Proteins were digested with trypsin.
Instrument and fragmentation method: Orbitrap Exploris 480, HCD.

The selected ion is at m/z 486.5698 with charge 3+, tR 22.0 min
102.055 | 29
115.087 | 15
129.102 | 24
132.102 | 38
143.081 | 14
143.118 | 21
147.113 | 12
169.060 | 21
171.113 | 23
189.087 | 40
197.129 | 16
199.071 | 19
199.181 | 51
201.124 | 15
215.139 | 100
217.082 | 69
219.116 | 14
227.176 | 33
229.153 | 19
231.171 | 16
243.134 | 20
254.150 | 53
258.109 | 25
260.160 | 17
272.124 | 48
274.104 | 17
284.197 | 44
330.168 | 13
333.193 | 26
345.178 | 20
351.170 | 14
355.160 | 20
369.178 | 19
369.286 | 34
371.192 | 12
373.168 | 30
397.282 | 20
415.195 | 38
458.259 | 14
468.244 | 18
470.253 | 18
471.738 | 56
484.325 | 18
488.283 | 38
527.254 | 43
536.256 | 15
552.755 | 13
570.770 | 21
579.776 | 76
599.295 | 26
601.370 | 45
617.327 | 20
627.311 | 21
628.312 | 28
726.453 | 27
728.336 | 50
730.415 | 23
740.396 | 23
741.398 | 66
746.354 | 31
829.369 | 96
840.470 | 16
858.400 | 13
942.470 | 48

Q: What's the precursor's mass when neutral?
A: Neutral mass: 1456.688 Da; formula: (m/z − 1.00728) × 3.

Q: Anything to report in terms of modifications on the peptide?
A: No.

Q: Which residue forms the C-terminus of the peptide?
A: That is lysine (K).

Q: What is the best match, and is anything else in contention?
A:
1. EGISELTEEHWK: 99%

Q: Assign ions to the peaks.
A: 102.06: a1, 129.10: y1-H2O, 147.11: y1, 169.06: b2-H2O, 330.17: internal ISE, 333.19: y2, 369.18: b4-H2O, 415.20: y6++, 470.25: y3, 471.74: y7++, 527.25: y8-H2O++, 536.26: y8++, 570.77: y9-H2O++, 579.78: y9++, 599.30: y4, 627.31: y10-H2O++, 728.34: y5, 942.47: y7

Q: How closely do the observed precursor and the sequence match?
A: Compared with the calculated m/z (486.5684), the error amounts to +2.8 ppm.

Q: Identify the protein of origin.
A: tRNA 2-thiouridine synthesizing protein E (SAMN02745219_00880, A0A1M6DA88, Desulfofundulus thermosubterraneus), residues 37 to 48.